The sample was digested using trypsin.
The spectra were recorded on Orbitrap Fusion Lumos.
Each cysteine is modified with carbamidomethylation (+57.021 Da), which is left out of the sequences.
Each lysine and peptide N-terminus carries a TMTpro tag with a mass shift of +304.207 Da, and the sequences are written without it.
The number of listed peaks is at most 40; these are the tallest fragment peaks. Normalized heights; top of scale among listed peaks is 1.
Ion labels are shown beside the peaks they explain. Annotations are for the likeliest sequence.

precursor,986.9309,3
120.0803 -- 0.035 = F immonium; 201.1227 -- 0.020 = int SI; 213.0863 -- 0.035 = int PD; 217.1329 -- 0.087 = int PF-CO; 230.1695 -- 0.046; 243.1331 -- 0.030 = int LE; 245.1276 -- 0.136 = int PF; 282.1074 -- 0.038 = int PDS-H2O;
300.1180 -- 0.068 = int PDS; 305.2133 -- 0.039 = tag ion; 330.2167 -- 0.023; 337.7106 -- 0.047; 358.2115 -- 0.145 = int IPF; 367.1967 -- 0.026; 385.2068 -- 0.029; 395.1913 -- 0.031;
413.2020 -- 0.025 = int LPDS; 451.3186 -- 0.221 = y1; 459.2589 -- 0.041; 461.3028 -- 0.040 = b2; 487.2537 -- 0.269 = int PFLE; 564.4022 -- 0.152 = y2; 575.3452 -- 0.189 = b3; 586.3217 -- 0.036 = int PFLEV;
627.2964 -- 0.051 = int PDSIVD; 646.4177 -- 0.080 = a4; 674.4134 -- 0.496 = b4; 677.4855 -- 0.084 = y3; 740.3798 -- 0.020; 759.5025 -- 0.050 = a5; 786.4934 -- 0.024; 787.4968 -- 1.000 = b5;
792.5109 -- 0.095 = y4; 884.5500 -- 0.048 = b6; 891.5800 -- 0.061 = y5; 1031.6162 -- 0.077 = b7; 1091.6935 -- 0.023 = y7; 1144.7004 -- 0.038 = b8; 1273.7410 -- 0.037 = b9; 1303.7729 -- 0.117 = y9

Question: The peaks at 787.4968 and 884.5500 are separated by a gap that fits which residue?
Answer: Between the peaks lies a gap of 97.0532, matching proline (P), for which the residue mass is 97.0528.

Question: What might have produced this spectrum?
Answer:
1. GVNVIPFLEVIGLPDSIVDILK, probability 0.99

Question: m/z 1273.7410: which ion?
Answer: Identity of m/z 1273.7410: b9 - the first 9 residues (GVNVIPFLE), charge 1+.

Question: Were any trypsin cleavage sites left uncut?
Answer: Missed cleavages: none.

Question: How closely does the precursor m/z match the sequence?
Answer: Calc. m/z 986.9307, error +0.2 ppm.